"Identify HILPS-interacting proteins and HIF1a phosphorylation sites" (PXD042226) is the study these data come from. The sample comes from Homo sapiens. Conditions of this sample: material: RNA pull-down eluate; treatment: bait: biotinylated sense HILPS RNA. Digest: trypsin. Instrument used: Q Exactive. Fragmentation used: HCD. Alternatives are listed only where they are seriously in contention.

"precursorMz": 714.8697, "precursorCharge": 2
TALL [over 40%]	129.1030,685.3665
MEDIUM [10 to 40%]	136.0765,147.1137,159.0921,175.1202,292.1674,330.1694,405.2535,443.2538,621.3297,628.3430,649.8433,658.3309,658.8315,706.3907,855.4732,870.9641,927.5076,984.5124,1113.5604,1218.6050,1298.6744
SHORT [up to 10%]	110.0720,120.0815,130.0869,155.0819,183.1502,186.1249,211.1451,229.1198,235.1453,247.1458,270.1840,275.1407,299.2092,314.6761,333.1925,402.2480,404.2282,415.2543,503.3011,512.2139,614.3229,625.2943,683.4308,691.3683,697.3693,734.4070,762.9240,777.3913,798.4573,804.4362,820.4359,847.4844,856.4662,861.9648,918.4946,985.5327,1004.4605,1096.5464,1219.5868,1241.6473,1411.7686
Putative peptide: LPGGNE[Carbamidomethyl]IGMVAWK
Certainty: 0.35
Alternatives: anything else (confidence 0.65)
Fragment annotation:
| m/z | ion |
|---|---|
| 147.11 | y1 |
| 333.19 | y2 |
| 404.23 | y3 |
| 503.30 | y4 |
| 691.37 | y6 |
| 804.44 | y7 |
| 1218.61 | y11 |
| 658.33 | y12^2 |
| 211.15 | b2 |
| 625.29 | b6 |
| 1096.55 | b11 |
| 129.10 | y1-H2O |
| 130.09 | y1-NH3 |
| 777.39 | b8-H2O |
| 183.15 | a2 |
| 159.09 | imm W |
| 658.83 | y12^2 isotope |